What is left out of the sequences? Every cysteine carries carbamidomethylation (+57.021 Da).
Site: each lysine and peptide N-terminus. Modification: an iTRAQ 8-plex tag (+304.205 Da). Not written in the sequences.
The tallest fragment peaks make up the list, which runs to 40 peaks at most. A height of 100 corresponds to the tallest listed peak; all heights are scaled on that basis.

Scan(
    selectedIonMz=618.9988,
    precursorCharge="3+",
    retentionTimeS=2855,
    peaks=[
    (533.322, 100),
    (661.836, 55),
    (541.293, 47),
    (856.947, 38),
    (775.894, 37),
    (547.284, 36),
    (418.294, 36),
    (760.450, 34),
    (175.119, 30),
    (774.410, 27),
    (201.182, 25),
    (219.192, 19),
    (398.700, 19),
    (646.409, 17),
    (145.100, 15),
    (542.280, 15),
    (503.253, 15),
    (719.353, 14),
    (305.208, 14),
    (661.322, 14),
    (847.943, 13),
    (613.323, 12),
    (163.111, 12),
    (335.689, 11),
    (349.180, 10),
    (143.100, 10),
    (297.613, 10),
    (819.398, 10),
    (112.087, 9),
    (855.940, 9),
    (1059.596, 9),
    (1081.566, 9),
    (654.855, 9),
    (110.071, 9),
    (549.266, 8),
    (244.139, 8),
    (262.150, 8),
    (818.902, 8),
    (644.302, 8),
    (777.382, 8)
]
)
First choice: IDINIADINPTSSR and a sodium ion in place of a proton (+21.982 Da), position not fixed by the fragments - 90%
Assigned peaks: 175.119 y1, 262.150 y2, 349.180 y3, 547.284 y5, 661.322 y6, 774.410 y7, 661.836 y12^2, 719.353 y13^2, 418.294 b1, 533.322 b2, 646.409 b3, 760.450 b4, 1081.566 b7, 244.139 y2-H2O, 644.302 y6-NH3, 613.323 p-NH3^3, 112.087 imm(R-NH3)

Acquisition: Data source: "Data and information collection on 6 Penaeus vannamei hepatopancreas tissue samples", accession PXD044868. The sample was obtained from Penaeus vannamei. Sample conditions: material: hepatopancreas; treatment: white spot syndrome virus infection; time: 12 h post infection. Enzyme used for proteolysis: trypsin. Spectra were acquired on Q Exactive HF.